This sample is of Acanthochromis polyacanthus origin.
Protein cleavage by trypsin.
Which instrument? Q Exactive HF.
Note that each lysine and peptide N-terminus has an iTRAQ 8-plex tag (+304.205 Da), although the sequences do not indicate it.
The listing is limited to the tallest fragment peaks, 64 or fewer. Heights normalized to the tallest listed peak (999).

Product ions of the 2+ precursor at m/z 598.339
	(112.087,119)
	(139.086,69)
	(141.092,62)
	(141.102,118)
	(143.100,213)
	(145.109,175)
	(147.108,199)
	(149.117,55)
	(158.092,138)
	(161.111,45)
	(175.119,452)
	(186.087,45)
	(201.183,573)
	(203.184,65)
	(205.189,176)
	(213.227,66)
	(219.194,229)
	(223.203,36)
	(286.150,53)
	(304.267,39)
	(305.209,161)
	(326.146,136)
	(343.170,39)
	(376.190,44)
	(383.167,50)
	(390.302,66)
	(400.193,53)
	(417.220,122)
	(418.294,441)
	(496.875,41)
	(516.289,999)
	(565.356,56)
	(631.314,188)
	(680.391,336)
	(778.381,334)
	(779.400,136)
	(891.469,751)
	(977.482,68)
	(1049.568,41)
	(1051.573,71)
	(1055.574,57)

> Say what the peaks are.
175.12: y1 +R
417.22: y4 +GGQ
516.29: y5 +V
631.31: y6 +D
778.38: y7 +F
418.29: b1 +L
680.39: b3 +FD
158.09: y1-NH3
286.15: y2-NH3
343.17: y3-NH3
400.19: y4-NH3
390.30: a1
186.09: internal GQ
112.09: imm. R-NH3
305.21: cleaved tag

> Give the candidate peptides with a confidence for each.
LFDVGGQR (confidence 0.99)

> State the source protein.
Guanine nucleotide-binding protein G(o) subunit alpha (A0A3Q1EXH1), residues 199 to 206; number of other genes with the same peptide: 2.

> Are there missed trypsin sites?
Missed sites: 0.

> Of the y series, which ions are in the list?
y1, y4, y5, y6 and y7.

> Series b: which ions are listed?
b1 and b3.